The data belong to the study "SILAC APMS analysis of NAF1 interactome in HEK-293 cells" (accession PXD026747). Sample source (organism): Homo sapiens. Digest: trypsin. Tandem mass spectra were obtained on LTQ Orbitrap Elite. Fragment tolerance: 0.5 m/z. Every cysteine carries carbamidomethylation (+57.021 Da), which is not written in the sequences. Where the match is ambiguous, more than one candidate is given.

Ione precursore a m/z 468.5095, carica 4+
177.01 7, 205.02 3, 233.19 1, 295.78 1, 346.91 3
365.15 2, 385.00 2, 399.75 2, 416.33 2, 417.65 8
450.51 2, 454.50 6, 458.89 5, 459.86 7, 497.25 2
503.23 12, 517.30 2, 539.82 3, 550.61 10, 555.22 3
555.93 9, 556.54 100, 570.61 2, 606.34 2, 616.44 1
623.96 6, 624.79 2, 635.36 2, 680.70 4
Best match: GFCFITFK(+4.03)EEEPVK(+4.03)K(+4.03)
Confidence: 0.65
Observed mass: 1870.009 Da
Peak annotations:
177.01 7 [a2+], 205.02 3 [b2+], 233.19 1 [?], 295.78 1 [?], 346.91 3 [?]
365.15 2 [b3+], 385.00 2 [?], 399.75 2 [?], 416.33 2 [y10+++], 417.65 8 [?]
450.51 2 [?], 454.50 6 [?], 458.89 5 [?], 459.86 7 [?], 497.25 2 [?]
503.23 12 [b8++ or y12+++], 517.30 2 [?], 539.82 3 [?], 550.61 10 [y13-H2O+++ or y13-NH3+++], 555.22 3 [?]
555.93 9 [?], 556.54 100 [y13+++], 570.61 2 [?], 606.34 2 [?], 616.44 1 [?]
623.96 6 [?], 624.79 2 [?], 635.36 2 [?], 680.70 4 [y11++]